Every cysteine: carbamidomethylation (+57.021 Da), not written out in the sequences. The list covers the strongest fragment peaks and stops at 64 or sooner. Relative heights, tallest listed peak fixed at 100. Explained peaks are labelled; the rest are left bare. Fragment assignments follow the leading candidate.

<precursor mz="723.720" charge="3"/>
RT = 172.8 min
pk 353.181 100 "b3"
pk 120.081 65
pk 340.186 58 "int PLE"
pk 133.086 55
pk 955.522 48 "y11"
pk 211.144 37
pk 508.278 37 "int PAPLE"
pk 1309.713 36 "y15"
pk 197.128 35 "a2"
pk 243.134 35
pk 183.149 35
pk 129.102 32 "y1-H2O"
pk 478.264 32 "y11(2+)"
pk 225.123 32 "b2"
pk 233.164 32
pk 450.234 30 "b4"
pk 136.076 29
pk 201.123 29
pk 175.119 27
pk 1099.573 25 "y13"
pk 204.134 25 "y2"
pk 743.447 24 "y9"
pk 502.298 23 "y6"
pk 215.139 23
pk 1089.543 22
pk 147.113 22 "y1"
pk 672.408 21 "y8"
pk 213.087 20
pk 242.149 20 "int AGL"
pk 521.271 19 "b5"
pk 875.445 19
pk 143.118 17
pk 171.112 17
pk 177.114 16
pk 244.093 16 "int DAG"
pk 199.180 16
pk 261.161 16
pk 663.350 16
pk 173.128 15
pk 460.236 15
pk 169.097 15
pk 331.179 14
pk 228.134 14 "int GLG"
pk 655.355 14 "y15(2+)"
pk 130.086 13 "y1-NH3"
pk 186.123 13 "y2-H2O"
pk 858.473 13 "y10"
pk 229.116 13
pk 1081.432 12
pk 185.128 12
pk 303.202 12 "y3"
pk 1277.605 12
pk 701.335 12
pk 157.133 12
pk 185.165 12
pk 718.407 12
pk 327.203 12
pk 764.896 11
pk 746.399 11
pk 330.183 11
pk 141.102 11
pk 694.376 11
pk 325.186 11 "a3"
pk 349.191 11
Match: [Gln->pyro-Glu]-QLQPAPLEPLGSPDAGLGAAVGK
Estimated probability: 99%
PTMs: cyclisation to pyroglutamate on the N-terminus
Formula: C97H157N25O31
Explained intensity: 49%
Bonds covered: 14 of 22
Protein match: Sorting nexin-4 (SNX4, O95219)
Organism: Homo sapiens
Observed mass: 2168.138 Da
Order not fixed by the main ion series: Q1-L2, P6-E8, P9-L10, G11-S12, G16-L17, G18-A20

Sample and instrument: Taxon: Homo sapiens. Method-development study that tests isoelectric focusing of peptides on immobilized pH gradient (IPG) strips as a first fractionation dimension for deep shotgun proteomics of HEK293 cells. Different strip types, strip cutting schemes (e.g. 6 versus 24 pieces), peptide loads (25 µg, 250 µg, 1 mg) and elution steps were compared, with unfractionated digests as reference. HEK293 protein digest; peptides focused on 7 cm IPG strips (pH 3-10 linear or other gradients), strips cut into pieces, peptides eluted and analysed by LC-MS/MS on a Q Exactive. Sample conditions: run type: fraction series; strain: HEK293; material: cells; dose: 250 µg peptide; fraction: 02. The protease here was trypsin. The spectra were recorded with HCD fragmentation.